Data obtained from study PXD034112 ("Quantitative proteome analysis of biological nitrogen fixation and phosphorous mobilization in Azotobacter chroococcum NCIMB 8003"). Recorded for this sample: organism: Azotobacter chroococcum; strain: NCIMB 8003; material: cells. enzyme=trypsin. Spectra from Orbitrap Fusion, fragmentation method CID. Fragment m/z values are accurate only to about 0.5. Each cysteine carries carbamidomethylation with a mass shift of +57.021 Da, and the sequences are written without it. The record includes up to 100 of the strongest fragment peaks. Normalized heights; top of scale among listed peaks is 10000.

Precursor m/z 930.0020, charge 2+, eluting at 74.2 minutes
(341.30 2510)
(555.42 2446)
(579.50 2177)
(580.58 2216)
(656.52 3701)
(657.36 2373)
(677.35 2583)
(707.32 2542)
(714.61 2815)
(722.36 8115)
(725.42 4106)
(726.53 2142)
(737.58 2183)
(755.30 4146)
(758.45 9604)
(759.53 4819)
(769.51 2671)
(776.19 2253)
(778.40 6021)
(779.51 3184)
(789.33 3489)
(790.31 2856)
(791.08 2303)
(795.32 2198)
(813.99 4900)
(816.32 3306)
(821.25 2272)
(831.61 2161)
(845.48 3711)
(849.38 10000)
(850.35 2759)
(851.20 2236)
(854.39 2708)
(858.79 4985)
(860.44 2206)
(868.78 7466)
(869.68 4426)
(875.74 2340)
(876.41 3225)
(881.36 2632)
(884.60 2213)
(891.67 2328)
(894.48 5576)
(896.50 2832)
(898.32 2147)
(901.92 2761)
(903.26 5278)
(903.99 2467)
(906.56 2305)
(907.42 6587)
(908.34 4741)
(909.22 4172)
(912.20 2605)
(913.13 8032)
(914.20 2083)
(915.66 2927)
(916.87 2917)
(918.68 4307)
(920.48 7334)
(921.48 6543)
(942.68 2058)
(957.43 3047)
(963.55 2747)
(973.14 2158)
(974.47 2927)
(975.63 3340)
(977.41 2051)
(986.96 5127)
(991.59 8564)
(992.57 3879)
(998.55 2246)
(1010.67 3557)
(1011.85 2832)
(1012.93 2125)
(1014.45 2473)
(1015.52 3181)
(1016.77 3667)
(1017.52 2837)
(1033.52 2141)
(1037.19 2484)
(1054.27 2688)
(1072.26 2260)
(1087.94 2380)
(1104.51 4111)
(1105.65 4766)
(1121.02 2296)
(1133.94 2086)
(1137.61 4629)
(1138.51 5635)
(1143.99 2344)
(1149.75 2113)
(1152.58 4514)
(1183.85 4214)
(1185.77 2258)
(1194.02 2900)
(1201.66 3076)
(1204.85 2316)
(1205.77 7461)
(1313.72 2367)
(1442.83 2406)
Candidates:
1) SLTDPQLLAAAAQAADFR | 99%
Modified residues: none | Chemical formula: C81H131N23O27 | Monoisotopic mass: 1857.9585 Da | Precursor mass error: +16.7 ppm | Bond coverage: 8 of 17 | Measured neutral mass: 1857.989 Da | Order taken from the database: S1-D4, P5-L7, A14-R18
Fragment annotation: y8+ = 849.38; y10+ = 991.59; y9+ = 920.48; y7+ = 778.40; b12+ = 1152.58; b7+ = 755.30; y11+ = 1104.51; y10+ 13C = 992.57; b10+ = 1010.67; y7+ 13C = 779.51; y10-NH3+ = 974.47; b10+ 13C = 1011.85; y8+ 13C = 850.35; y6+ = 707.32; y14+ = 1442.83; y5+ = 579.50